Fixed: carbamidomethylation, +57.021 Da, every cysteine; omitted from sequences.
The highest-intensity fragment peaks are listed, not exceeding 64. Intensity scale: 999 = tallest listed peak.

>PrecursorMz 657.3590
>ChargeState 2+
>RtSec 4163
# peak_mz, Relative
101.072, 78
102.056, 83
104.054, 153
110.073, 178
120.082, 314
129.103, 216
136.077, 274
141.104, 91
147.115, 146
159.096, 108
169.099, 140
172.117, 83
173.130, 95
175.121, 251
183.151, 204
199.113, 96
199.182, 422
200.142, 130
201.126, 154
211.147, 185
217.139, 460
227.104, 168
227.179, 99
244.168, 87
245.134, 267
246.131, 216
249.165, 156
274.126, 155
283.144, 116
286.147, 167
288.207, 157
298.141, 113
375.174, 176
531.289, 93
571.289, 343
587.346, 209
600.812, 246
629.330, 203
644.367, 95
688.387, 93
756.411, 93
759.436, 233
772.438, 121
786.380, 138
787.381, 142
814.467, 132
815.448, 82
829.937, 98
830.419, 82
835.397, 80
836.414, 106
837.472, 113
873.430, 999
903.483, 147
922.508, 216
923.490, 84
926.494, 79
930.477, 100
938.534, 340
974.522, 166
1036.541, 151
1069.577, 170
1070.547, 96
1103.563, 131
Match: LPEAMQLLQDR 99%
Calculated mass: 1312.6809 Da
Precursor mass error: +17.1 ppm
Share of listed intensity explained: 17%
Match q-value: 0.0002
From protein: Pre-rRNA-processing protein TSR1 homolog (TSR1, Q2NL82)
Residues: 96-106
Taxon: Homo sapiens
Measured neutral mass: 1312.703 Da
Specificity: one end was not made by the enzyme
Peak labels: 101.072 = imm(Q), 102.056 = imm(E), 104.054 = imm(M), 175.121 = y1, 183.151 = a2, 211.147 = b2, 531.289 = y4, 600.812 = y10²⁺, 772.438 = y6, 903.483 = y7, 974.522 = y8, 1103.563 = y9

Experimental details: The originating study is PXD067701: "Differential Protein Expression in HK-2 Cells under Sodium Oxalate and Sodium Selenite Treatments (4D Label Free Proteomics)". Sample source (organism): Homo sapiens. Sample details: strain: HK-2; material: cells. Peptides were generated by digestion with trypsin. Instrument = Q Exactive; fragmentation = HCD.